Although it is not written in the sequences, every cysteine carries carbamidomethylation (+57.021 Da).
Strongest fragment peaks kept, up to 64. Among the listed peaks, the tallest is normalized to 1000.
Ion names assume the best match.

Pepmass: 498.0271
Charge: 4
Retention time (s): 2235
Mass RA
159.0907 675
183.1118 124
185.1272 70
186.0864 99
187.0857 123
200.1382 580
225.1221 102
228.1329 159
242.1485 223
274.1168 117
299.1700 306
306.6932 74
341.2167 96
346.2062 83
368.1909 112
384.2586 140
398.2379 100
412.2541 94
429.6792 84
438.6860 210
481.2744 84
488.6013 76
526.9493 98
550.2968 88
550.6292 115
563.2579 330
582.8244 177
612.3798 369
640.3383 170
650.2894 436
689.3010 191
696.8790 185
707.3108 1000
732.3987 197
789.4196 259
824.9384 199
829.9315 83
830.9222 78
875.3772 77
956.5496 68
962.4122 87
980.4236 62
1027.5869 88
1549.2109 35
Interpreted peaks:
612.3798 → y5
306.6932 → y5(2+)
956.5496 → y8 +ESK
1027.5869 → y9 +A
582.8244 → y10(2+) +H
640.3383 → y11(2+) +D
696.8790 → y12(2+) +I
732.3987 → y13(2+) +A
488.6013 → y13(3+)
789.4196 → y14(2+) +N
824.9384 → y15(2+) +A
550.2968 → y15(3+)
228.1329 → b2 +NL
341.2167 → b3 +I
412.2541 → b4 +A
200.1382 → a2
384.2586 → a4
550.6292 → y15(3+) isotope
Putative peptide: NLIANAIDHAESKPVQIR [0.99]
Modifications: none
Formula: C86H145N27O27
Precursor mass error: -0.5 ppm
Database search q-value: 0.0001
Precursor neutral mass: 1988.079 Da
Probably mixed in: LQGIVSWGSGCAQK, 3+, precursor 497.59. Ions: b2 242.1485, b3 299.1700, y3 346.2062, y5 563.2579, y6 650.2894, y7 707.3108, y9 980.4236

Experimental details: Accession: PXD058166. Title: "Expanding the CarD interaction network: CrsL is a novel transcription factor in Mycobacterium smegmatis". The analysed material came from Mycolicibacterium smegmatis. Experimental condition: material: cells; genotype: ApeB-FLAG; treatment: anhydrotetracycline induction; dose: 10 ng/mL anhydrotetracycline; time: stationary phase (24 h); medium: Middlebrook 7H9 with 0.2% glycerol and 0.05% Tween 80; extract: anti-FLAG immunoprecipitation eluate. Proteolysis: trypsin. Fragmentation by HCD; spectra measured on Orbitrap Fusion Lumos.